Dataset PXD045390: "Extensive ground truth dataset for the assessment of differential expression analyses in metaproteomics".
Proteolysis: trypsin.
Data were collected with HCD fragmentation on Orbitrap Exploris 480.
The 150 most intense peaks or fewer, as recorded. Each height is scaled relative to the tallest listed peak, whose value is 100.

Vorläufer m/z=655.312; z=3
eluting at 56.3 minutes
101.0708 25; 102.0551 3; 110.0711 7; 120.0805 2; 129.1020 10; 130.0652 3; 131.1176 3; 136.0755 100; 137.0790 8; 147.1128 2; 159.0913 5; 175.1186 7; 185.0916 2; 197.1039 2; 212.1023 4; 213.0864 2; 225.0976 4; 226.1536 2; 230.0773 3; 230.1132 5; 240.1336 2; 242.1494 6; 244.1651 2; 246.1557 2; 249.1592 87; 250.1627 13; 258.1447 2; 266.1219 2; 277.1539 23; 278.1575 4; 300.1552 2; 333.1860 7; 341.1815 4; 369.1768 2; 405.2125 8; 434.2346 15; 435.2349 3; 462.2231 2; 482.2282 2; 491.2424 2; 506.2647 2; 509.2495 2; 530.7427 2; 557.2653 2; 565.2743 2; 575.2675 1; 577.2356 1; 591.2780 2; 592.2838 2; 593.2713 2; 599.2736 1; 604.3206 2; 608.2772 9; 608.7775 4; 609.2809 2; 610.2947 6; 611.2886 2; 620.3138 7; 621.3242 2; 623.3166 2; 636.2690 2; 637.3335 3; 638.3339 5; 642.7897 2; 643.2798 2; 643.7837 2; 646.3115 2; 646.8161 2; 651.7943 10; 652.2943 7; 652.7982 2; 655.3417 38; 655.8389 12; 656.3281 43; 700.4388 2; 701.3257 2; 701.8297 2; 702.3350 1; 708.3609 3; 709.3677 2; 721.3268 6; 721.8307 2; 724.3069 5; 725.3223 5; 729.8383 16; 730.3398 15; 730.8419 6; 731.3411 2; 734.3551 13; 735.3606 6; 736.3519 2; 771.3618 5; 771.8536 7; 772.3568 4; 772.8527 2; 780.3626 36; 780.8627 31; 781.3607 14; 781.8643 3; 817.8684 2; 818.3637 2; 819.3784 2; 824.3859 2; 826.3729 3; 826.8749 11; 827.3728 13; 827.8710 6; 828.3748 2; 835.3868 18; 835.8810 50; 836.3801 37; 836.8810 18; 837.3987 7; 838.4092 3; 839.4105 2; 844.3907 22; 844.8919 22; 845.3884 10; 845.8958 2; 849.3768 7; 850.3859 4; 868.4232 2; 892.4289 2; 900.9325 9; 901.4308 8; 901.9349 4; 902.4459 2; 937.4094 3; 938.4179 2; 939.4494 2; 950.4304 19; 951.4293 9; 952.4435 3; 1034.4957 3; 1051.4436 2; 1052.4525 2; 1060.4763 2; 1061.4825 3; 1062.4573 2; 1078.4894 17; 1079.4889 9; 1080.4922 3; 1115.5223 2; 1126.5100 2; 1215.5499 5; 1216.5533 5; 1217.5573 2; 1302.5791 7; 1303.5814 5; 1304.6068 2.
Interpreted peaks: 101.0708 immonium Q | 110.0711 immonium H | 136.0755 immonium Y | 137.0790 immonium Y isotope | 159.0913 immonium W | 175.1186 y1 | 197.1039 int SH-CO | 212.1023 int QT-H2O | 225.0976 int SH | 230.0773 int DN | 230.1132 int QT | 240.1336 int TGV-H2O | 242.1494 int LQ | 246.1557 y2 | 249.1592 a2 | 250.1627 a2 isotope | 258.1447 int TGV | 266.1219 int HQ | 277.1539 b2 | 278.1575 b2 isotope | 333.1860 y3 | 405.2125 b3 | 434.2346 y4 | 435.2349 y4 isotope | 506.2647 b4 | 530.7427 y9-H2O²⁺ | 599.2736 y10-H2O²⁺ | 608.2772 y10²⁺ | 608.7775 y10²⁺ isotope | 609.2809 y10²⁺ 2nd isotope | 620.3138 y5 | 642.7897 y11-H2O²⁺ | 643.2798 y11-NH3²⁺ | 643.7837 y11-NH3²⁺ isotope | 651.7943 y11²⁺ | 652.2943 y11²⁺ isotope | 652.7982 y11²⁺ 2nd isotope | 701.3257 y12²⁺ | 701.8297 y12²⁺ isotope | 702.3350 y12²⁺ 2nd isotope | 721.3268 y13-NH3²⁺ | 721.8307 y13-NH3²⁺ isotope | 729.8383 y13²⁺ | 730.3398 y13²⁺ isotope | 730.8419 y13²⁺ 2nd isotope | 731.3411 y13²⁺ 3rd isotope | 734.3551 y6 | 735.3606 y6 isotope | 771.3618 y14-H2O²⁺ | 771.8536 y14-NH3²⁺ | 772.3568 y14-NH3²⁺ isotope | 772.8527 y14-NH3²⁺ 2nd isotope | 780.3626 y14²⁺ | 780.8627 y14²⁺ isotope | 781.3607 y14²⁺ 2nd isotope | 781.8643 y14²⁺ 3rd isotope | 835.3868 y15-H2O²⁺ | 835.8810 y15-NH3²⁺ | 836.3801 y15-NH3²⁺ isotope | 836.8810 y15-NH3²⁺ 2nd isotope | 844.3907 y15²⁺ | 844.8919 y15²⁺ isotope | 845.3884 y15²⁺ 2nd isotope | 845.8958 y15²⁺ 3rd isotope | 849.3768 y7 | 850.3859 y7 isotope | 868.4232 b8-H2O | 900.9325 y16²⁺ | 901.4308 y16²⁺ isotope | 901.9349 y16²⁺ 2nd isotope | 950.4304 y8 | 951.4293 y8 isotope | 1060.4763 y9-H2O | 1078.4894 y9 | 1079.4889 y9 isotope | 1080.4922 y9 2nd isotope | 1215.5499 y10 | 1216.5533 y10 isotope | 1217.5573 y10 2nd isotope | 1302.5791 y11 | 1303.5814 y11 isotope
First choice: YLQTGVSHQTDNWTSAR [99%]
Molecular formula: C84H126N26O29 | Monoisotopic mass: 1962.9184 Da | Bonds covered: 16 of 16 | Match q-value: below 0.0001 | Stretches of unproven order: none